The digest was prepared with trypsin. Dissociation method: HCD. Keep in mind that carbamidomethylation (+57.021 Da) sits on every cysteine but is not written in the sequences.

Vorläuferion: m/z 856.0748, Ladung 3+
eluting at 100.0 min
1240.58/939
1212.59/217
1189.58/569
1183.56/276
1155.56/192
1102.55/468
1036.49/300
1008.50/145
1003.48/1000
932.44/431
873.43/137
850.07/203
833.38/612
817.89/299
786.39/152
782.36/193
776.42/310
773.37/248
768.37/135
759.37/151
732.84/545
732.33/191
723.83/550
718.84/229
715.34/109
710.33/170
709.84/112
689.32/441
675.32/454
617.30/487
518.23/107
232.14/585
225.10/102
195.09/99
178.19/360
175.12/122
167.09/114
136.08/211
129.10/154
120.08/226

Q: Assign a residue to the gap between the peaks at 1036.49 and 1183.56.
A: A gap of 147.07 fits phenylalanine (F), residue mass 147.07.

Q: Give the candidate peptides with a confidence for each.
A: LRGEQMASYFGHSVAVTDVNGDGR
How sure: 99%
Could also be: none

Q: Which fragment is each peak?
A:
ion	m/z
y10	1003.48
b11	1240.58
y8	833.38
y2	232.14
y12	1189.58
b13-H2O²⁺	723.83
b13²⁺	732.84
y6	617.30
y11	1102.55
b12²⁺	689.32
y9	932.44
b9	1036.49
b15²⁺	817.89
b10	1183.56
b14-H2O²⁺	773.37
Imm-F	120.08
a11	1212.59
Imm-Y	136.08
p-H2O³⁺	850.07
b14²⁺	782.36
a10	1155.56
y7	732.33
b7	786.39
a9	1008.50
b8	873.43
y1	175.12
internal-GH-CO	167.09
y5	518.23
internal-HS	225.10
internal-GH	195.09